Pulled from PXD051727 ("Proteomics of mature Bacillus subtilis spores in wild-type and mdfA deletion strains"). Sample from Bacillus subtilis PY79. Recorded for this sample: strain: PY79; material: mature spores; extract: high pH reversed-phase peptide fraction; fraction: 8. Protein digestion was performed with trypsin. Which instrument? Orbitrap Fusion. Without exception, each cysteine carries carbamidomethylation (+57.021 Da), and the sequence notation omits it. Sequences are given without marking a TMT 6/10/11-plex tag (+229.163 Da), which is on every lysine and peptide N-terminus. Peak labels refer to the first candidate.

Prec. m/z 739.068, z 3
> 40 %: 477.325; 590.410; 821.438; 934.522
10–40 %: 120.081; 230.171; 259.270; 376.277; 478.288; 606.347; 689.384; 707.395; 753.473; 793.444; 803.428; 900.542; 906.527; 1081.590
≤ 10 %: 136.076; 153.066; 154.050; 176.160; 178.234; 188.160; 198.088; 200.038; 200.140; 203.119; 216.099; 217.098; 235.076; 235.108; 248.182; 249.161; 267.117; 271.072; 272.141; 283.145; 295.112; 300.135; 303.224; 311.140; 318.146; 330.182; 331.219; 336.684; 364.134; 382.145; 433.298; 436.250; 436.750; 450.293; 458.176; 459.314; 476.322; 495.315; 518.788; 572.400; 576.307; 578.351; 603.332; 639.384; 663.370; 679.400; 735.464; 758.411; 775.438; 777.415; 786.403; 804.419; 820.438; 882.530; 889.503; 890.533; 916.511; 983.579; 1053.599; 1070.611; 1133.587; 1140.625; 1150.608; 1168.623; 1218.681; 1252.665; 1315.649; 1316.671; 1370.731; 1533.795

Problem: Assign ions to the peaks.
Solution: 376.277 (y1), 477.325 (y2), 590.410 (y3), 753.473 (y4), 900.542 (y5), 331.219 (b1), 478.288 (b2), 606.347 (b3), 707.395 (b4), 821.438 (b5), 934.522 (b6), 1081.590 (b7), 1168.623 (b8), 1315.649 (b9), 459.314 (y2-H2O), 572.400 (y3-H2O), 735.464 (y4-H2O), 882.530 (y5-H2O), 983.579 (y6-CH4SO), 1070.611 (y7-CH4SO), 689.384 (b4-H2O), 803.428 (b5-H2O), 804.419 (b5-NH3), 916.511 (b6-H2O), 1150.608 (b8-H2O), 303.224 (a1), 450.293 (a2), 578.351 (a3), 679.400 (a4), 793.444 (a5), 906.527 (a6), 1053.599 (a7), 1140.625 (a8), 198.088 (int. TN-H2O), 216.099 (int. TN), 217.098 (int. FS-H2O), 235.076 (int. SM[+15.9949]), 235.108 (int. FS), 267.117 (int. M[+15.9949]F-CO), 283.145 (int. FY-CO), 295.112 (int. M[+15.9949]F), 311.140 (int. FY), 364.134 (int. FSM[+15.9949]-H2O), 382.145 (int. FSM[+15.9949]), 458.176 (int. M[+15.9949]FY), 120.081 (immonium F), 136.076 (immonium Y), 230.171 (whole tag)

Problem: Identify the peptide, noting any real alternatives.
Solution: TFQTNIFSM[+15.9949]FYLTK 99%

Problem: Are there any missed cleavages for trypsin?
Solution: No missed sites.

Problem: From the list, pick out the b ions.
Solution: b1, b2, b3, b4, b5, b6, b7, b8 and b9.

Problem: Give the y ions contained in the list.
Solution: y1, y2, y3, y4 and y5.